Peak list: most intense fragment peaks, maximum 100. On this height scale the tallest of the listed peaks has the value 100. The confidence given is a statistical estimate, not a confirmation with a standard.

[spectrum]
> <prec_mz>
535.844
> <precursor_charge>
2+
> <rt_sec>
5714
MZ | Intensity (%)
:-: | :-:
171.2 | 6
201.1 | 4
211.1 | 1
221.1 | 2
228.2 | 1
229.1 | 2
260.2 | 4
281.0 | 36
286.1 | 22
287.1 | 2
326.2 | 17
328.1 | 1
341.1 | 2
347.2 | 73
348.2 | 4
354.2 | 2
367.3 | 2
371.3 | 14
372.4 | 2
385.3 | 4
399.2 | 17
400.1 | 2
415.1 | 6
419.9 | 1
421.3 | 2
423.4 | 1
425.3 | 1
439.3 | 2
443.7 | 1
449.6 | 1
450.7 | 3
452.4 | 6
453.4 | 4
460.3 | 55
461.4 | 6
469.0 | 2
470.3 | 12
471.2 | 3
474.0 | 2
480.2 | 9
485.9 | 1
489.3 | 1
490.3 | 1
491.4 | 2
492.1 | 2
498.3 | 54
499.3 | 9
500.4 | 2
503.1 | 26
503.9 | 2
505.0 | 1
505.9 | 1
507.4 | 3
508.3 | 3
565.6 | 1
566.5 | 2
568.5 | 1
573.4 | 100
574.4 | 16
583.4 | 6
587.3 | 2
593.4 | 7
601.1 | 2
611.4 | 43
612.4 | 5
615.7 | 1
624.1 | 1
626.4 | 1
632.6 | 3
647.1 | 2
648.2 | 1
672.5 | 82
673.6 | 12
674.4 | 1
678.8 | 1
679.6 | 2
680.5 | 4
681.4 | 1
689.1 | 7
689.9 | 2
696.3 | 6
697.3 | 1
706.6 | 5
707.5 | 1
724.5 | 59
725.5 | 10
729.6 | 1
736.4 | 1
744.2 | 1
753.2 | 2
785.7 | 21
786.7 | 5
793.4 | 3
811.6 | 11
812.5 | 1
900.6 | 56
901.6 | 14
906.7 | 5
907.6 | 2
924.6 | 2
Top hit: GLDLVLISIK
P(correct): 99%
Elemental formula: C50H91N11O14
Calculated mass: 1069.6747 Da
Matched intensity: 77%
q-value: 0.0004
Taxon: Mesomycoplasma hyopneumoniae
Precursor neutral mass: 1069.673 Da
Residues the ladder does not order: I9-K10
Annotation:
260.2 y2
347.2 y3
460.3 y4
573.4 y5
672.5 y6
785.7 y7
900.6 y8
507.4 y9 2+
171.2 b2
286.1 b3
399.2 b4
498.3 b5
611.4 b6
724.5 b7
811.6 b8
480.2 b5-H2O
593.4 b6-H2O
706.6 b7-H2O
906.7 b9-H2O
371.3 a4
470.3 a5
583.4 a6
400.1 b4 isotope
461.4 y4 isotope
499.3 b5 isotope
574.4 y5 isotope
612.4 b6 isotope
673.6 y6 isotope
707.5 b7-H2O isotope
725.5 b7 isotope
786.7 y7 isotope
812.5 b8 isotope
901.6 y8 isotope
907.6 b9-H2O isotope

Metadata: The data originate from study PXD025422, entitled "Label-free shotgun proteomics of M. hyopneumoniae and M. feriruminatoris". Species listed for the study: Mesomycoplasma hyopneumoniae 232 and Mycoplasma feriruminatoris. Experimental condition: strain: 232; material: cells; medium: Hayflick medium without glucose with 0.5% sodium pyruvate; time: 48 h growth. enzyme=trypsin. The spectra come from LTQ Orbitrap Velos, and fragmentation was by CID. Fragment masses are of low resolution, good to about 0.5 m/z.